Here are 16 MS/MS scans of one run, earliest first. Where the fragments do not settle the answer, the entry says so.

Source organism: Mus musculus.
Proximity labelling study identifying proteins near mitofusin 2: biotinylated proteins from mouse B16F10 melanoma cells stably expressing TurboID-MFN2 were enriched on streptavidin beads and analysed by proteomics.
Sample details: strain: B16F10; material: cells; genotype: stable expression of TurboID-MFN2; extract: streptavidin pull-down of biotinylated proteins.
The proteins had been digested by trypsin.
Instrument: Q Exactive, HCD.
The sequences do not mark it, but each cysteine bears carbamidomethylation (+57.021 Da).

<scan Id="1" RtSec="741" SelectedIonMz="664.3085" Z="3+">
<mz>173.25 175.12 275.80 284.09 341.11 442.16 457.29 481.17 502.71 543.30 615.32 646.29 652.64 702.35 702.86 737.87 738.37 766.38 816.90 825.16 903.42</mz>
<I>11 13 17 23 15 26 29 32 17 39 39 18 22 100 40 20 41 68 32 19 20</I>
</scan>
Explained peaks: -
Top candidate: no reliable match
Precursor neutral mass: 1989.904 Da

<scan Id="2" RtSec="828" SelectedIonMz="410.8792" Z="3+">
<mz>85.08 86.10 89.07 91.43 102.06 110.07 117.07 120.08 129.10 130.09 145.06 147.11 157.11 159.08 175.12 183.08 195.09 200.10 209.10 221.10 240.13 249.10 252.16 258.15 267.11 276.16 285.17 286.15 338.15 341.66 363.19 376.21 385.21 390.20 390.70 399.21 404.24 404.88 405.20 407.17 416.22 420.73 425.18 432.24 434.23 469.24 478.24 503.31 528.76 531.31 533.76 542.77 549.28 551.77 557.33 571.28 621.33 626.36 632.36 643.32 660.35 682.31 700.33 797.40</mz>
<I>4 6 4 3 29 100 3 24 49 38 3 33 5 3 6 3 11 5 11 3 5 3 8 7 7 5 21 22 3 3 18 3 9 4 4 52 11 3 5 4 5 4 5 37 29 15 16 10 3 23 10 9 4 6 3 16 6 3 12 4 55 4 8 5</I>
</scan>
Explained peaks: -
Top candidate: not identified
Precursor neutral mass: 1229.616 Da

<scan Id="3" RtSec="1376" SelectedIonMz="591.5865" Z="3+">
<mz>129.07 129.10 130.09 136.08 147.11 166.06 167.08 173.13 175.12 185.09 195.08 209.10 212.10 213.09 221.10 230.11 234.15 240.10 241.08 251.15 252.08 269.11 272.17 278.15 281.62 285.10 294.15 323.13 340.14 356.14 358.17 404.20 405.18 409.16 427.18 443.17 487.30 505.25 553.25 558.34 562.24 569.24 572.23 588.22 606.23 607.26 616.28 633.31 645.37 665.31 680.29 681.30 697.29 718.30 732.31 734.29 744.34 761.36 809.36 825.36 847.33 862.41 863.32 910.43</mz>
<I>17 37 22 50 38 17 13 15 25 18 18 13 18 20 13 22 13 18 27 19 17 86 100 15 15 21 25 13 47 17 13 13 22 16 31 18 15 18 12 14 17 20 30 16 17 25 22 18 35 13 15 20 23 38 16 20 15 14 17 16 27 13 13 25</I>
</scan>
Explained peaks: b2 269.11; Imm-Y 136.08; b3 340.14; y1 147.11; b6 718.30; y1-H2O 129.10; b4 427.18; b5-H2O 572.23; b7 847.33; y2 294.15; y5 697.29; y1-NH3 130.09; y3-NH3 405.18; y4 569.24; y4-CH4SO 505.25; y5-CH4SO 633.31; y6 825.36; b4-H2O 409.16; y6-CH4SO 761.36; int TQQ 358.17; y7-CH4SO 862.41
Top candidate: MHASYQETQQM(+15.99)QM(+15.99)K
Probability: 85%
Not ruled out: M(+15.99)HASYQETQQM(+15.99)QMK - 5%
Positional isomers that this scan does not fully resolve.
Matched intensity: 42% | Precursor neutral mass: 1771.738 Da | Order not fixed by the main ion series: M1-H2, Y5-Q6, M11-Q12

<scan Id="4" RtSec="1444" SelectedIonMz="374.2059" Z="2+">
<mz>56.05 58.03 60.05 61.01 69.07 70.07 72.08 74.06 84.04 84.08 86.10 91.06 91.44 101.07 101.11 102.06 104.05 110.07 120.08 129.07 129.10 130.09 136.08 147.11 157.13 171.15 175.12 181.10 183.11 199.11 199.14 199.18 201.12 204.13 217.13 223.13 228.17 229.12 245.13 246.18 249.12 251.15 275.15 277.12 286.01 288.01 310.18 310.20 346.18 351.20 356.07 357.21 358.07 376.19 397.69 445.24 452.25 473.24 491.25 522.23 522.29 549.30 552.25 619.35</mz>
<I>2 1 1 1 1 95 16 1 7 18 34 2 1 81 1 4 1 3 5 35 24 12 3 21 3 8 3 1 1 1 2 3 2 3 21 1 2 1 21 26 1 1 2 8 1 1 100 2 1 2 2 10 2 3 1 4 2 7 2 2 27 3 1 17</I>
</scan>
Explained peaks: y5 2+ 310.18; Imm-P 70.07; a2 101.07; b2 129.07; y4 522.29; y2 246.18; y1-H2O 129.10; y1 147.11; int PF 245.13; int PF-CO 217.13; Imm-K-NH3 84.08; y5 619.35; Imm-V 72.08; y1-NH3 130.09; y3-H2O 357.21; int FE 277.12; int PFEV 473.24; Imm-E-H2O 84.04; Imm-F 120.08; Imm-E 102.06; int FEV 376.19; y2-H2O 228.17; int EV-CO 201.12; int FE-CO 249.12; Imm-K 101.11; int EV 229.12
Top candidate: GAPFEVK
Probability: 50%
Precursor neutral mass: 746.397 Da

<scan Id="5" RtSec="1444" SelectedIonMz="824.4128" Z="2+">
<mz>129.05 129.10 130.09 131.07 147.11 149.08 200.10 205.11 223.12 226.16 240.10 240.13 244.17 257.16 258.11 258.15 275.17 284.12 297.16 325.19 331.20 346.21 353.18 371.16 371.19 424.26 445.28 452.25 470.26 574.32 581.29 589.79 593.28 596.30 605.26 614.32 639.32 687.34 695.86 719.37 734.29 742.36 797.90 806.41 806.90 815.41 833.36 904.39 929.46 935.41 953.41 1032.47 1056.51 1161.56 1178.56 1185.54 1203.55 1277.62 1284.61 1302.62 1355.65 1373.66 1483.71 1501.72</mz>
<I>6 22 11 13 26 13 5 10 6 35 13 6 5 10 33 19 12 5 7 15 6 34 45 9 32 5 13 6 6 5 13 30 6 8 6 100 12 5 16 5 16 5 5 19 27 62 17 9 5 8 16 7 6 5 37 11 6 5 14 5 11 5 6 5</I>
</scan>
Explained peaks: p-H2O 2+ 815.41; b3-H2O 353.18; y10 1178.56; y2-H2O 226.16; b2 258.11; b3 371.19; y10 2+ 589.79; y1 147.11; y1-H2O 129.10; y12 2+ 695.86; b2-H2O 240.10; y11 2+ 639.32; y1-NH3 130.09; b4-H2O 452.25; b4 470.26; b13-H2O 1483.71; y11 1277.62; b13 1501.72; y12-NH3 2+ 687.34; y2 244.17; b13-H2O 2+ 742.36
Top candidate: QEIVGFEAKNCQPK
Probability: 75%
Precursor neutral mass: 1646.811 Da

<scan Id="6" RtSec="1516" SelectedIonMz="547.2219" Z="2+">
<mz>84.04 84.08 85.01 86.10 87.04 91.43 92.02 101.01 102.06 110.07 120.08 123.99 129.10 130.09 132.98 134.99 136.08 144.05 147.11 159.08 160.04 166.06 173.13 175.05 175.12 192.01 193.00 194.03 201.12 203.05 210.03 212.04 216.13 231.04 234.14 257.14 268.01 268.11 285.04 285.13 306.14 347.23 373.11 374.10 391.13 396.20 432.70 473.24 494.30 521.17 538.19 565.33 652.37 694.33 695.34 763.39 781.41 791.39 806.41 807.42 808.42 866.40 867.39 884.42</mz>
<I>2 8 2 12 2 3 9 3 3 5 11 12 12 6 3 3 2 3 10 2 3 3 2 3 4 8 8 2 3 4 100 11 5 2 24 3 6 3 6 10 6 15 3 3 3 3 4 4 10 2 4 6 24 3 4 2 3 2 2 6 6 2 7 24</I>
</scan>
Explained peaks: -
Top candidate: unassigned
Precursor neutral mass: 1092.429 Da

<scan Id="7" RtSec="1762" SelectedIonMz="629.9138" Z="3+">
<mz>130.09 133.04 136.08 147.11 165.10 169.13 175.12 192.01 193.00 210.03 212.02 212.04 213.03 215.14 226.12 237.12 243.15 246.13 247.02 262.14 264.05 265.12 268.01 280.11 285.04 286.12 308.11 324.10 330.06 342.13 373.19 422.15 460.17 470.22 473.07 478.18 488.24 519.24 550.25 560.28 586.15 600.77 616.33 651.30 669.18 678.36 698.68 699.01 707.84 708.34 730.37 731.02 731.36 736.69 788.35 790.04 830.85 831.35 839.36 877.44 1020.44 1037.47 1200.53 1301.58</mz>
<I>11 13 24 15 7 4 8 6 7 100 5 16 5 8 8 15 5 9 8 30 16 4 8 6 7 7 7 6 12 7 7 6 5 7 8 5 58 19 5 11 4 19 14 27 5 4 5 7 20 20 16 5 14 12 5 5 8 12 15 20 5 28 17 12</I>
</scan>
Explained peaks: -
Top candidate: no confident match
Precursor neutral mass: 1886.720 Da

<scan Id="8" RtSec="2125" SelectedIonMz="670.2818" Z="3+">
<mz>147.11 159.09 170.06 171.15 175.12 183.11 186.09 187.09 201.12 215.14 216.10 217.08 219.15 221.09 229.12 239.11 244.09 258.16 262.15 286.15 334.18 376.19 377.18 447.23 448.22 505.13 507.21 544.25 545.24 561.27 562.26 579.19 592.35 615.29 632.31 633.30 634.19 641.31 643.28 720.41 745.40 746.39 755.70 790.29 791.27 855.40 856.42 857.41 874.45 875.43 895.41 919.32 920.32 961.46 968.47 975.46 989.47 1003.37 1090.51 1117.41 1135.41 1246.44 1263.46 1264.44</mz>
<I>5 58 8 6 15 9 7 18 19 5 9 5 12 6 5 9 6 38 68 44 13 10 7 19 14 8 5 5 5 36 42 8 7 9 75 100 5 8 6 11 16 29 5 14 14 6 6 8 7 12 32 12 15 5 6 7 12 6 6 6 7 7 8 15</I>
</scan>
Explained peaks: -
Top candidate: no peptide assigned
Precursor neutral mass: 2007.824 Da

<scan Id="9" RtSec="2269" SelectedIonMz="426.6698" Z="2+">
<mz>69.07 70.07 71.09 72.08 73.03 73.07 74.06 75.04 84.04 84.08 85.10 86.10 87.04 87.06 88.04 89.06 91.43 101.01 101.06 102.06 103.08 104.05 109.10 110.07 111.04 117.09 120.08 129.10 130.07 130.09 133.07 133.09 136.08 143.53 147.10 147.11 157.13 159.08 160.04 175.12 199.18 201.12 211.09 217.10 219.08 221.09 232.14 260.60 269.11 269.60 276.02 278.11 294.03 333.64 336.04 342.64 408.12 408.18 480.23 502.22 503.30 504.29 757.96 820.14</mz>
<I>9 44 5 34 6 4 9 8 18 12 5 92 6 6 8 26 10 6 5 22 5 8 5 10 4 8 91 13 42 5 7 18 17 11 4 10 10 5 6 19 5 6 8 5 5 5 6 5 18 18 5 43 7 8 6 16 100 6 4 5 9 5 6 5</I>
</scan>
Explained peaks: -
Top candidate: unknown
Precursor neutral mass: 851.325 Da

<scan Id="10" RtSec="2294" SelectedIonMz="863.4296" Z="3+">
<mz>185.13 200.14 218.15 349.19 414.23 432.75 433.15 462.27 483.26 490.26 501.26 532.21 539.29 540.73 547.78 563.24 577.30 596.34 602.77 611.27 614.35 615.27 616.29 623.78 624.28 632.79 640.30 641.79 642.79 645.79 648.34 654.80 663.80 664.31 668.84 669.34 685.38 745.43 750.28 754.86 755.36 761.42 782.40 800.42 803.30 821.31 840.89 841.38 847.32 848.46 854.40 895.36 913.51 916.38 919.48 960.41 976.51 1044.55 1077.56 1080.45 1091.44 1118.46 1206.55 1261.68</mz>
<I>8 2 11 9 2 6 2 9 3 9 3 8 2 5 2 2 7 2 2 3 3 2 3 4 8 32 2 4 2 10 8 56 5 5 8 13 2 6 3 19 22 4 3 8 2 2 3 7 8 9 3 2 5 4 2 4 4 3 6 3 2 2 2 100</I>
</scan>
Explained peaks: -
Top candidate: not identified
Precursor neutral mass: 2587.267 Da

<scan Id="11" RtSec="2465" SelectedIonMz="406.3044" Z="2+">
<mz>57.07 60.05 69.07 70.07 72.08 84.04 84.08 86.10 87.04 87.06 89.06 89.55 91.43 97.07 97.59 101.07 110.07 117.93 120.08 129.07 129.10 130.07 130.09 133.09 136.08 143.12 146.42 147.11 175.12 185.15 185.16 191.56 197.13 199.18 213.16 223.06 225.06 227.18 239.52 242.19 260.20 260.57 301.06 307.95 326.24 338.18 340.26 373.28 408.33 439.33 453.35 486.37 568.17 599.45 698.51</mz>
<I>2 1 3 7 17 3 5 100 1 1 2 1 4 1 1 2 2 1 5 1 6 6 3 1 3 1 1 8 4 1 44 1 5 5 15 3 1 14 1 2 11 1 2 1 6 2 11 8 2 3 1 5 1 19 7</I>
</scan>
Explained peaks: Imm-L/I 86.10; a2 185.16; y5 599.45; Imm-V 72.08; b2 213.16; int LL 227.18; y2 260.20; int LLI 340.26; y3 373.28; y1 147.11; y6 698.51; y1-H2O 129.10; b3 326.24; y4 486.37; int LL-CO 199.18; Imm-K-NH3 84.08; y1-NH3 130.09; b4 439.33; y2-H2O 242.19
Top candidate: IVLLILK
Probability: 90%
Matched intensity: 78% | Precursor neutral mass: 810.594 Da | Order not fixed by the main ion series: none

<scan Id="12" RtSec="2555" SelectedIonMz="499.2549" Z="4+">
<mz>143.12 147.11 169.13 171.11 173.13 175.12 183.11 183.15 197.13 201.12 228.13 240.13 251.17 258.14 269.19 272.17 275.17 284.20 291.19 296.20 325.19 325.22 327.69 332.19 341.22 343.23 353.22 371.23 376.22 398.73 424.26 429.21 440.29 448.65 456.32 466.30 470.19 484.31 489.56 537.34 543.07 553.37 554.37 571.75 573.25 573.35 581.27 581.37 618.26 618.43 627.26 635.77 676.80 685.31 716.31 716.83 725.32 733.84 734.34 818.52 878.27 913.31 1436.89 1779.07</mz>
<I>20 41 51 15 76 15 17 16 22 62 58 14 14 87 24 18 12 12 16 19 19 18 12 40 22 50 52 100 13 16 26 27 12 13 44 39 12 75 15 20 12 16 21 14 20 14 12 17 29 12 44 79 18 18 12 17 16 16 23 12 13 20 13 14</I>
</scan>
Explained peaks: -
Top candidate: none found
Precursor neutral mass: 1992.990 Da

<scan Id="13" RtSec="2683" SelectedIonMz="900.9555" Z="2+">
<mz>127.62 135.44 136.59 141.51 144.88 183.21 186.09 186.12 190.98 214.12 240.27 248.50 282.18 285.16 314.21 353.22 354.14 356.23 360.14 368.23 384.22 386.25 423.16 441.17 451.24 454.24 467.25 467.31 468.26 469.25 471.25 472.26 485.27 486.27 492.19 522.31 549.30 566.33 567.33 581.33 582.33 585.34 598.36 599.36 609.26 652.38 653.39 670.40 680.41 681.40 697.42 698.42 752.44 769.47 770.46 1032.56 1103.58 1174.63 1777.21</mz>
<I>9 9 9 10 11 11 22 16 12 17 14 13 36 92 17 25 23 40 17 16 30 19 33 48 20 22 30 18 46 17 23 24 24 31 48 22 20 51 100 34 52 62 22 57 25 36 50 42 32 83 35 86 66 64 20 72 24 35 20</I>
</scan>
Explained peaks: y9 1032.56; b4 441.17; y8 2+ 468.26; y11 1174.63; b4-H2O 423.16; b6-H2O 609.26; y10 1103.58; b3 354.14
Top candidate: (-17.03)-QQNSSVAAPMMVSNILK
Probability: 80%
Precursor neutral mass: 1799.896 Da

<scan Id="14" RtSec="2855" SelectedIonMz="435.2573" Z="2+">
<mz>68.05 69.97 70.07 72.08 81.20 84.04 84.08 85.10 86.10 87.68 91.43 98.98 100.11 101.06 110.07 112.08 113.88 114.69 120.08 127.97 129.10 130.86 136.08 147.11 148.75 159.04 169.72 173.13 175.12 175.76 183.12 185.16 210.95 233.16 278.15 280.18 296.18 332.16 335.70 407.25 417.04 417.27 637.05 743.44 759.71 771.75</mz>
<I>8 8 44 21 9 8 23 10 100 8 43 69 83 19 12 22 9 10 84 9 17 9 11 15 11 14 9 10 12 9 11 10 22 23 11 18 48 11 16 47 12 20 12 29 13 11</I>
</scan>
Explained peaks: -
Top candidate: none found
Precursor neutral mass: 868.500 Da

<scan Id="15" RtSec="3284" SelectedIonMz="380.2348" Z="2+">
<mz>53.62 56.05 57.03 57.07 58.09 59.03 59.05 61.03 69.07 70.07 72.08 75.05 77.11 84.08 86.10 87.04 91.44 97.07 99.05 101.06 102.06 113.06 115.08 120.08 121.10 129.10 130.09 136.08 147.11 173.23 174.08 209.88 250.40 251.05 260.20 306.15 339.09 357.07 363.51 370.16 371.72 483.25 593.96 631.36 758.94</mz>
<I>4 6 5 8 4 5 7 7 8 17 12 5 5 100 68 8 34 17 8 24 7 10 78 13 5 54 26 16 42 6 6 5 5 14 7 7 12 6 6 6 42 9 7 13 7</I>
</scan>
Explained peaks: -
Top candidate: no reliable match
Precursor neutral mass: 758.455 Da

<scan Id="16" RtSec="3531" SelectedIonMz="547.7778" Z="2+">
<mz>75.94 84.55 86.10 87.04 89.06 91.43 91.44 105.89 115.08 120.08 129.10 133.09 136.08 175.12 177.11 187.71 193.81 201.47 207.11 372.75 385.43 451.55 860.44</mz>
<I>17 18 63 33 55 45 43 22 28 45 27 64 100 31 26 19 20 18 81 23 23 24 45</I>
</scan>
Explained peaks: -
Top candidate: no reliable match
Precursor neutral mass: 1093.541 Da